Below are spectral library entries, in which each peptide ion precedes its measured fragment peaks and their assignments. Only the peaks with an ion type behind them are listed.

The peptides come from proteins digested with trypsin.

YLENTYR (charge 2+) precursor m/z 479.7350
102.055 5 immonium E
129.113 4 immonium R
136.076 100 immonium Y
158.092 6 y1-17
175.119 24 y1
244.093 3 internal-EN
249.160 44 a2
277.155 5 b2
321.157 5 y2-17
338.183 2 y2
439.232 5 y3
553.270 21 y4
664.301 7 y5-18
665.293 6 y5-17
682.314 67 y5
795.395 23 y6
Posterior probability: 99%

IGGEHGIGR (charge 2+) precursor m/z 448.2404
110.072 18 immonium H
143.117 4 a2
171.113 8 b2
175.120 12 y1
228.134 5 b3
232.140 9 y2
244.093 6 internal-GGE
270.157 36 y5(2+)
334.677 7 y6(2+)
345.225 6 y3
363.187 21 y7(2+)
381.152 6 internal-GGEH
382.694 5 y8-18(2+)
391.698 100 y8(2+)
402.246 47 y4
439.235 5 parent-18(2+)
494.233 4 b5
539.305 33 y5
551.258 6 b6
668.345 5 y6
725.368 15 y7
782.386 45 y8
Posterior probability: 99%

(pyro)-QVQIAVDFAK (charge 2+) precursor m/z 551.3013
101.071 40 immonium Q
120.081 12 immonium F
129.102 11 y1-18
130.086 6 y1-17
143.118 3 internal-AV-28
147.113 14 y1
171.113 6 internal-AV
183.113 37 a2
200.139 4 y2-18
211.108 23 b2
215.102 2 internal-VD
218.150 18 y2
228.134 8 internal-VQ
235.108 3 internal-DF-28
263.103 7 internal-DF
286.139 16 internal-AVD
311.171 9 a3
334.140 5 internal-DFA
339.166 100 b3
362.173 5 internal-VDF
365.219 26 y3
424.256 8 a4
433.207 9 internal-AVDF
437.243 8 y8-18(2+)
452.249 15 b4
480.247 32 y4
523.285 4 b5
579.315 18 y5
632.343 3 y6-18
650.350 60 y6
763.434 23 y7
874.472 4 y8-17
Posterior probability: 99%